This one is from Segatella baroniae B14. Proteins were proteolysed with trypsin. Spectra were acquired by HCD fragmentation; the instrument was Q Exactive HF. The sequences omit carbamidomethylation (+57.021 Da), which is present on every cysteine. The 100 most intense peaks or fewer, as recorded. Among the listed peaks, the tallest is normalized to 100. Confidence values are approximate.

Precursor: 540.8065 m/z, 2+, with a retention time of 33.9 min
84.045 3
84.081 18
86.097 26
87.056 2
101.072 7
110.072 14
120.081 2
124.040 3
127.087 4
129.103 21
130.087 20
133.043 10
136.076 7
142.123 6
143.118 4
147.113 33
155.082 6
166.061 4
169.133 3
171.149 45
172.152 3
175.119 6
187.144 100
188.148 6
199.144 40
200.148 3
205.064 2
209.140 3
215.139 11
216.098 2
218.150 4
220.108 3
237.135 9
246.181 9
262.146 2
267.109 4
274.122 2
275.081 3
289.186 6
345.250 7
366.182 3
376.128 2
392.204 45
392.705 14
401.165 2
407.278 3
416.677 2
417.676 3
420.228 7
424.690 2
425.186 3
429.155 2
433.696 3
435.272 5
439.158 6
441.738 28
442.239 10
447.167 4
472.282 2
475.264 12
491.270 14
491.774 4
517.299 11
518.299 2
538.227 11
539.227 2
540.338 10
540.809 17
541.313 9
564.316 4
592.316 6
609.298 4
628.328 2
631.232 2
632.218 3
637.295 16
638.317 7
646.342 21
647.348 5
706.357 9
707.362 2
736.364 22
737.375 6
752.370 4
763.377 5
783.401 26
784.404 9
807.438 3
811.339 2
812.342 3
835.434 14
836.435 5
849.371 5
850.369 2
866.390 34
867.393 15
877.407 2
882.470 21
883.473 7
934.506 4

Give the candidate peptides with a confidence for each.
1. VVVHEGDVVK, probability 0.99

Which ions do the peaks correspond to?
  147.113 y1 +K
  246.181 y2 +V
  345.250 y3 +V
  517.299 y5 +GD
  646.342 y6 +E
  783.401 y7 +H
  392.204 y7++
  882.470 y8 +V
  441.738 y8++
  491.270 y9++ +V
  199.144 b2 +VV
  435.272 b4 +VH
  564.316 b5 +E
  736.364 b7 +GD
  835.434 b8 +V
  934.506 b9 +V
  129.103 y1-H2O
  130.087 y1-NH3
  628.328 y6-H2O
  171.149 a2
  407.278 a4
  807.438 a8
  540.809 precursor++
  209.140 internal VH-CO
  237.135 internal VH
  267.109 internal HE
  401.165 internal EGDV
  439.158 internal HEGD
  84.045 Imm-E-H2O
  84.081 Imm-K-NH3
  110.072 Imm-H
  172.152 a2 13C
  200.148 b2 13C
  392.705 y7++ 13C
  442.239 y8++ 13C
  491.774 y9++ 13C
  518.299 y5 13C
  541.313 precursor++ 13C
  647.348 y6 13C
  784.404 y7 13C
  836.435 b8 13C
  883.473 y8 13C
Likely co-fragmented peptide: TICNTAMAAK (2+, m/z 540.76): b2 215.139, y2 218.150, y3 289.186, y4 420.228, y6 592.316, y7 706.357, y8 866.390